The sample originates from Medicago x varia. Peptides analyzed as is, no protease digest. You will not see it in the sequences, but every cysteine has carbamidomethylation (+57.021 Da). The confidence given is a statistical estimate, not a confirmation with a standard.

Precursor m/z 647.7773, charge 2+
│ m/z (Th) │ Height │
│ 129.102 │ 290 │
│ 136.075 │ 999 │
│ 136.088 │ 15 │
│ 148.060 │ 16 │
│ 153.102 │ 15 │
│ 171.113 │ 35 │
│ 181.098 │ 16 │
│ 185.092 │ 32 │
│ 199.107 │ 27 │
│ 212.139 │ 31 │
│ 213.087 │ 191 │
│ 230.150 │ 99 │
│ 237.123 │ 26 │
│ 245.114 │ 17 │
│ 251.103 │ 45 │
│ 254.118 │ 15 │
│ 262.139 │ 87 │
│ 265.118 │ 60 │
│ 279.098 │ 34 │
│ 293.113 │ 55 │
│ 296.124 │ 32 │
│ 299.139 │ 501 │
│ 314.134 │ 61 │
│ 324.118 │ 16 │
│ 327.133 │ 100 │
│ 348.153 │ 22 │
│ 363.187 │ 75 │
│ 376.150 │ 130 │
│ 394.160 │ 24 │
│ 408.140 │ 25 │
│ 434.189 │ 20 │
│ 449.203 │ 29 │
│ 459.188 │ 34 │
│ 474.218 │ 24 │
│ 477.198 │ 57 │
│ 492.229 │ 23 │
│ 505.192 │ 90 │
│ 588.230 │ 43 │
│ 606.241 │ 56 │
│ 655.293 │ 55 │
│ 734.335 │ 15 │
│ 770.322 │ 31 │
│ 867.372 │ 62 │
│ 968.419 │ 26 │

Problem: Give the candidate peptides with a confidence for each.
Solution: YYTPDYETKD
Reliability: high, 99%
Competing matches: nothing close

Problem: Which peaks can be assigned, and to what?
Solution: 136.075 (immonium Y); 171.113 (internal TP-CO); 181.098 (internal TP-H2O); 185.092 (internal PD-CO); 199.107 (internal TP); 212.139 (internal TK-H2O); 213.087 (internal PD); 230.150 (internal TK); 237.123 (internal YT-CO); 245.114 (y2-NH3); 251.103 (internal DY-CO); 262.139 (y2); 265.118 (internal YT); 279.098 (internal DY); 293.113 (internal YE); 296.124 (internal TPD-H2O); 299.139 (a2); 314.134 (internal TPD); 327.133 (b2); 363.187 (y3); 376.150 (internal PDY); 394.160 (internal YET); 408.140 (internal DYE); 434.189 (y7++); 474.218 (y4-H2O); 477.198 (internal YTPD); 492.229 (y4); 505.192 (internal PDYE); 606.241 (internal PDYET); 655.293 (y5); 734.335 (internal PDYETK); 770.322 (y6); 867.372 (y7); 968.419 (y8)

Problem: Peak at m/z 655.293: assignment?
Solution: The ion y5 accounts for m/z 655.293: the last 5 residues (YETKD), charge 1+.

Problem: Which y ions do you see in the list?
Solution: y2, y3, y4, y5, y6, y7 and y8.

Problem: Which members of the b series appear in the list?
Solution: b2.